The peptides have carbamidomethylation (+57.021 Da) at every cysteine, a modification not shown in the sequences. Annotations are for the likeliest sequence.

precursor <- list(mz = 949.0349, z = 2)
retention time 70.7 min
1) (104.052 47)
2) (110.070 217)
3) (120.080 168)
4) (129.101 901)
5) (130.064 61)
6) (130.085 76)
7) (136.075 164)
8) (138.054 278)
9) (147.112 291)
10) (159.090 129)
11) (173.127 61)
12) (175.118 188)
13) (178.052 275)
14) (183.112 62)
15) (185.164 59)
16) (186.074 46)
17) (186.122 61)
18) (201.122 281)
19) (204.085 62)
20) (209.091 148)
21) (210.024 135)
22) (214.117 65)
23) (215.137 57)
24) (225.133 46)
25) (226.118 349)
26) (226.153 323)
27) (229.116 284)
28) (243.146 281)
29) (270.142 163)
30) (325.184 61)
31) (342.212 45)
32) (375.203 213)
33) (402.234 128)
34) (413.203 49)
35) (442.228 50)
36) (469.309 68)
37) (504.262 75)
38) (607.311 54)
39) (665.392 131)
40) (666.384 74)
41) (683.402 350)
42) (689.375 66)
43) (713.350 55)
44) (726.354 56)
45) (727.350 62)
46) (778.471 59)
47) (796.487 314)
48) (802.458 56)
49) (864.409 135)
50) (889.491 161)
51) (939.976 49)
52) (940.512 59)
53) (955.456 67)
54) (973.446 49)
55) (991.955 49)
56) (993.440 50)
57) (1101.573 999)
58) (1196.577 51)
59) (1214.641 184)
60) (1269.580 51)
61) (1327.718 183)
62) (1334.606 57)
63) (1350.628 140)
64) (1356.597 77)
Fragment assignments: 147.11 -> y1 +K, 504.26 -> y4 +DIE, 689.38 -> y6 +GK, 802.46 -> y7 +I, 889.49 -> y8 +S, 1101.57 -> y10 +PD, 1214.64 -> y11 +I, 1327.72 -> y12 +L, 229.12 -> b2 +EV, 442.23 -> b4 +VN, 683.40 -> b6 +KL, 796.49 -> b7 +I, 129.10 -> y1-H2O, 130.09 -> y1-NH3, 665.39 -> b6-H2O, 666.38 -> b6-NH3, 778.47 -> b7-H2O, 201.12 -> a2, 940.51 -> precursor-NH3++, 342.21 -> int VNK, 469.31 -> int NKLI
Candidates: {"EVVNKLIPDSIGKDIEK": 0.99}
Elemental formula: C84H145N21O28
Precursor mass error: -0.8 ppm
Bonds covered: 10 of 16
Measured neutral mass: 1896.055 Da
Stretches of unproven order: E1-V2, V3-N4, P8-D9, G12-K13, D14-E16

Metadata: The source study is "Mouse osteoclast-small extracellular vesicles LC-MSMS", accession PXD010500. The sample was prepared from Mus musculus. Conditions of this sample: strain: RAW264.7; material: small extracellular vesicles from maturing osteoclasts; treatment: RANKL 100 ng/mL and M-CSF 10 ng/mL; medium: alpha-MEM with 10% FBS; extract: 100,000 g pellet, tryptic digest. Protease used: trypsin. The mass spectrometer was Q Exactive.